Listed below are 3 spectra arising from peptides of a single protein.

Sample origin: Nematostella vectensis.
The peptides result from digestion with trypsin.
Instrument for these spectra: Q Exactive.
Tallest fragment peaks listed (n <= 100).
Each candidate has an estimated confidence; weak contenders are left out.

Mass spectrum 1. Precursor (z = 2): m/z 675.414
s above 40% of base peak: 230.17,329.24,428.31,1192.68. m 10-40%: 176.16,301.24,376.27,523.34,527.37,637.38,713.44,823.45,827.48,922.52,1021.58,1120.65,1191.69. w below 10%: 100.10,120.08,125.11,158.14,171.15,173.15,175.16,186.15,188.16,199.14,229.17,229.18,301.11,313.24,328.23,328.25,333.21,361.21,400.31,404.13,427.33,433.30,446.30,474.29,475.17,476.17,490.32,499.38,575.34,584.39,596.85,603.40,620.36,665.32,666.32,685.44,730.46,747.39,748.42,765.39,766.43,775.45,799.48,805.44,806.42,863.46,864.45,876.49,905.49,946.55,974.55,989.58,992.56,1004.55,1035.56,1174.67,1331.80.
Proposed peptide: (+229.16)-VVVGENFK(+229.16)
Estimated confidence: near certain
What each peak is:
ion	m/z
y1	376.27
y2	523.34
y3	637.38
y4	766.43
y5	823.45
y6	922.52
y7	1021.58
b1	329.24
b2	428.31
b3	527.37
b4	584.39
b5	713.44
b6	827.48
b7	974.55
y3-NH3	620.36
y4-H2O	748.42
y5-H2O	805.44
y5-NH3	806.42
y6-NH3	905.49
y7-NH3	1004.55
a1	301.24
a2	400.31
a3	499.38
a5	685.44
a6	799.48
a7	946.55
VV-CO internal	171.15
VV internal	199.14
GEN internal	301.11
imm F	120.08
whole tag	230.17

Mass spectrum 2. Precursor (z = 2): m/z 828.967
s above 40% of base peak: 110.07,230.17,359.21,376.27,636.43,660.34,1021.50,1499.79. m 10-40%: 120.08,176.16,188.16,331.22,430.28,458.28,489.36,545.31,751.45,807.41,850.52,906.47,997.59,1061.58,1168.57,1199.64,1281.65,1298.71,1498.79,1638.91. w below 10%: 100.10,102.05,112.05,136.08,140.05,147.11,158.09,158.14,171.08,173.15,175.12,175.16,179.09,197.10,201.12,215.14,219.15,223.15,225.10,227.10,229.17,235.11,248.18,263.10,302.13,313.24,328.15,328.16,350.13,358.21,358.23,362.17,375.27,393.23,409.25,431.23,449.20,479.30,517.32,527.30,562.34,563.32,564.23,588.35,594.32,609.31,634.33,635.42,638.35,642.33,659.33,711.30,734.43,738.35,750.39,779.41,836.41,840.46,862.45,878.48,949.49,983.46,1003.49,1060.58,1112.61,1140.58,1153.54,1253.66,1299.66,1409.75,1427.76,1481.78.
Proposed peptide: (+229.16)-EVSDFVDFIK(+229.16)
Estimated confidence: near certain
What each peak is:
ion	m/z
y1	376.27
y2	489.36
y3	636.43
y4	751.45
y5	850.52
y6	997.59
y7	1112.61
y8	1199.64
y9	1298.71
b1	359.21
b2	458.28
b3	545.31
b4	660.34
b5	807.41
b6	906.47
b7	1021.50
b8	1168.57
b9	1281.65
y4-NH3	734.43
b3-H2O	527.30
b4-H2O	642.33
b7-H2O	1003.49
a1	331.22
a2	430.28
a3	517.32
a5	779.41
a6	878.48
a8	1140.58
a9	1253.66
DF-CO internal	235.11
DF internal	263.10
VSD internal	302.13
SDF internal	350.13
DFV internal	362.17
VSDF internal	449.20
imm E	102.05
imm F	120.08
whole tag	230.17

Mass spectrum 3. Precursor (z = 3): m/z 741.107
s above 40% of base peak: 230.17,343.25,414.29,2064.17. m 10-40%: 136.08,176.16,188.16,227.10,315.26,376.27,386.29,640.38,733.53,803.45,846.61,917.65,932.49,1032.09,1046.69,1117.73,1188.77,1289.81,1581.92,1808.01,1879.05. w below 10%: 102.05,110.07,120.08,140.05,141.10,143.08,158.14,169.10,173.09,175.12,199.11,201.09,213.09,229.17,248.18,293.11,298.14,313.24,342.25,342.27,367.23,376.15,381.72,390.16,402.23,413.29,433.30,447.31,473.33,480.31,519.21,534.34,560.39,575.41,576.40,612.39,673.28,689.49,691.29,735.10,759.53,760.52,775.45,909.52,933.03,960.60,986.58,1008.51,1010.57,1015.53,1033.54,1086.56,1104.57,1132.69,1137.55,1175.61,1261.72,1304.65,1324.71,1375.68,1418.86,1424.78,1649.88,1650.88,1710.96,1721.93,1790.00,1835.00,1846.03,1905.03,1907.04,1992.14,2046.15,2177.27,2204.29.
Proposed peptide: (+229.16)-LAPEYETAAEALK(+229.16)K(+229.16)
Estimated confidence: near certain
What each peak is:
ion	m/z
y1	376.27
y2	733.53
y3	846.61
y4	917.65
y5	1046.69
y6	1117.73
y7	1188.77
y8	1289.81
y9	1418.86
y10	1581.92
y11	1710.96
y12	1808.01
y13	1879.05
b1	343.25
b2	414.29
b4	640.38
b5	803.45
b6	932.49
b7	1033.54
b8	1104.57
b9	1175.61
b10	1304.65
b11	1375.68
b13	1846.03
y12-H2O	1790.00
b7-H2O	1015.53
b8-H2O	1086.56
a1	315.26
a2	386.29
a4	612.39
a5	775.45
precursor-H2O 3+	735.10
AP-CO internal	141.10
AA internal	143.08
AP internal	169.10
TA internal	173.09
PE-CO internal	199.11
AE internal	201.09
PE internal	227.10
EY internal	293.11
APE internal	298.14
PEY internal	390.16
PEYE internal	519.21
PEYETA internal	691.29
imm E	102.05
imm Y	136.08
whole tag	230.17

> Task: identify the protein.
Protein disulfide-isomerase (NEMVEDRAFT_v1g218982, A7SXD7).

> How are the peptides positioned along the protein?
LAPEYETAAEALKK (53-66), VVVGENFK (365-372), EVSDFVDFIK (457-466).

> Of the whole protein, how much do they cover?
A total of 32 of 487 residues (7%).